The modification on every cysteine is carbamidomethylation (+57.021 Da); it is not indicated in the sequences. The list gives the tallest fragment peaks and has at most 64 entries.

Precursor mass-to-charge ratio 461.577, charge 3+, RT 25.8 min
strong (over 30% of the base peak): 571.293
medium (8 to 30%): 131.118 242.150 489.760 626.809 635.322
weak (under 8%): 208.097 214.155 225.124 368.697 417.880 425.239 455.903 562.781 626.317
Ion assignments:
368.697 y5^2+
425.239 y6^2+ +L
489.760 y7^2+ +E
571.293 y8^2+ +Y
635.322 y9^2+ +Q
242.150 b2 +LQ
562.781 y8-17^2+
626.317 y9-18^2+
626.809 y9-17^2+
225.124 b2-17
214.155 a2
455.903 prec-17^3+
Call: LQYELQYRNR
Confidence: 0.99
Other candidates: none in contention
Mods: none; Formula: C61H95N19O18; Share of listed intensity explained: 92%; Residues the ladder does not order: Q6-R10

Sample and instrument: Sample conditions: run type: standard. Peptide fragmentation: HCD. The sample consists of synthetic peptides.